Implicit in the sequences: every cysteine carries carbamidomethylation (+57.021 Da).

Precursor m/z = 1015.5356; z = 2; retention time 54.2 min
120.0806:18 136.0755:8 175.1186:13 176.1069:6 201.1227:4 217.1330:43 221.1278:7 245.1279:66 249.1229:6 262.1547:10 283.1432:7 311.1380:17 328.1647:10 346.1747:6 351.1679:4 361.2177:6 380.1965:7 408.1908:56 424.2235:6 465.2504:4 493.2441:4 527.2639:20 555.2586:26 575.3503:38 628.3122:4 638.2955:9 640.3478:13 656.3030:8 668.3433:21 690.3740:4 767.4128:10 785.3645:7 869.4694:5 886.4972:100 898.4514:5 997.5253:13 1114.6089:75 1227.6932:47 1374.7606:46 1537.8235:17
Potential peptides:
1. FTPFYFLVEPVDTLSVR, 0.99
Modified residues: none; Elemental formula: C99H144N20O26; Monoisotopic mass: 2029.0561 Da; Explained intensity: 92%; Bond coverage: 11 of 16; Protein match: Neogenin (NEO1, Q92859); Position in protein: 50-66; Protein's organism: Homo sapiens; Measured neutral mass: 2029.057 Da; Residues whose order the peaks leave open: F1-T2, V8-E9, P10-V11, T13-L14, S15-V16
Explained peaks: 120.0806 -> imm F, 136.0755 -> imm Y, 175.1186 -> y1, 201.1227 -> int LS, 217.1330 -> int PF-CO, 221.1278 -> a2, 245.1279 -> int PF, 249.1229 -> b2, 283.1432 -> int FY-CO, 311.1380 -> int FY, 328.1647 -> b3-H2O, 346.1747 -> b3, 361.2177 -> y3, 408.1908 -> int PFY, 424.2235 -> int YFL, 465.2504 -> a4, 493.2441 -> b4, 555.2586 -> int PFYF, 575.3503 -> y5, 628.3122 -> a5, 638.2955 -> b5-H2O, 656.3030 -> b5, 668.3433 -> int PFYFL, 690.3740 -> y6, 767.4128 -> int PFYFLV, 785.3645 -> b6-H2O, 869.4694 -> y8-NH3, 886.4972 -> y8, 898.4514 -> b7-H2O, 997.5253 -> b8-H2O, 1114.6089 -> y10, 1227.6932 -> y11, 1374.7606 -> y12, 1537.8235 -> y13

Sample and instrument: The sample analysed here came from Homo sapiens. Ion dissociation was performed by HCD.